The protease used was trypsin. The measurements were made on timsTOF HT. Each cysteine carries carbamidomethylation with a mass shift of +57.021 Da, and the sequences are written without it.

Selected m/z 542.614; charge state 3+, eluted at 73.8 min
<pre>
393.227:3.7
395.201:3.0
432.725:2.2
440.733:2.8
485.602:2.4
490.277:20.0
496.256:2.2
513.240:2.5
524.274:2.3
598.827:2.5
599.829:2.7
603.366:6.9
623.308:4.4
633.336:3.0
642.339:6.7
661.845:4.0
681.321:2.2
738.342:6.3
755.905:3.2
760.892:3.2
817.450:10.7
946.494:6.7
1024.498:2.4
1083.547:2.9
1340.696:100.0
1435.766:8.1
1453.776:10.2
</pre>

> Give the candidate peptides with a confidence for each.
* DGLGSIHEVDLPAFR (confidence 0.99)

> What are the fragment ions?
393.227 y3
490.277 y4
603.366 y5
817.450 y7
946.494 y8
1083.547 y9
598.827 y10++
642.339 y11++
1340.696 y12
1453.776 y13
755.905 y14++
633.336 y11-H2O++
661.845 y12-H2O++
1435.766 y13-H2O
395.201 int GSIH